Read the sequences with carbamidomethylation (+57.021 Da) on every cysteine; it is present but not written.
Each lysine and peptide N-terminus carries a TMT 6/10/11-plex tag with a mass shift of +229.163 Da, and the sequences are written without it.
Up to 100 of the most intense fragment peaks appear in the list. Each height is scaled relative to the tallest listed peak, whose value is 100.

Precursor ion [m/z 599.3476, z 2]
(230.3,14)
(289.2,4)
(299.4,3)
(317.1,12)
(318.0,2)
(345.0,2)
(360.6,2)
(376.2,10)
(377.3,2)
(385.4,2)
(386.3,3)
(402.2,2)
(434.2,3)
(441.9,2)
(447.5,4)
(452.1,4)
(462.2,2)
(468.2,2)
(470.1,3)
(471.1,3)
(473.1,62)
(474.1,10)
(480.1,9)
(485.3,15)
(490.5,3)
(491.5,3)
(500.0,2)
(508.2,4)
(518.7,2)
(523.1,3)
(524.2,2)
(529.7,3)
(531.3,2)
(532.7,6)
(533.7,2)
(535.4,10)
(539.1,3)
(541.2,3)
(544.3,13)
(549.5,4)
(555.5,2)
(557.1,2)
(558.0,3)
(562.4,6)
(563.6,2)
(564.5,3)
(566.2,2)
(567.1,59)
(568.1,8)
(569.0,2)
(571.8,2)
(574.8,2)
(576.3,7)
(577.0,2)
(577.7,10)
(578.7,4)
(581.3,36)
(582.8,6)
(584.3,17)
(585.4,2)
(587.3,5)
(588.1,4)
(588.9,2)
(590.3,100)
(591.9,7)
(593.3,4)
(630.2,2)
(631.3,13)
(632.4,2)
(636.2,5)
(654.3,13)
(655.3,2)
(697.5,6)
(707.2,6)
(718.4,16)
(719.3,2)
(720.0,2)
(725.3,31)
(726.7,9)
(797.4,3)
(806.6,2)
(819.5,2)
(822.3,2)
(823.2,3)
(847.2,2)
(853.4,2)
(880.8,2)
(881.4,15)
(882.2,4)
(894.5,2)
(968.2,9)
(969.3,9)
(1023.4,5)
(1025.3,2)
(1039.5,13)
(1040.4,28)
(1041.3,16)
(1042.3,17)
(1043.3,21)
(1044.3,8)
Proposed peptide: SYSSAPK
Conf.: secure, 99%
Modified residues: only the fixed ones
Chemical formula: C48[13C]8H90N10[15N]2O16
Matched intensity: 49%
Cleavages seen: 6 of 6
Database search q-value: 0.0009
Precursor neutral mass: 1196.681 Da
Ions assigned:
* 289.2 = a1
* 317.1 = b1
* 376.2 = y1
* 377.3 = y1 M+1
* 452.1 = a2
* 473.1 = y2
* 474.1 = y2 M+1
* 480.1 = b2
* 544.3 = y3
* 567.1 = b3
* 568.1 = b3 M+1
* 590.3 = precursor-H2O²⁺
* 631.3 = y4
* 632.4 = y4 M+1
* 636.2 = b4-H2O
* 654.3 = b4
* 655.3 = b4 M+1
* 707.2 = b5-H2O
* 718.4 = y5
* 719.3 = y5 M+1
* 725.3 = b5
* 822.3 = b6
* 881.4 = y6
* 882.2 = y6 M+1

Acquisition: The study's record names Homo sapiens and Mus musculus. Cleaved with trypsin. How were the ions fragmented? By CID. Fragments were measured at unit resolution, so match them within 0.5 m/z.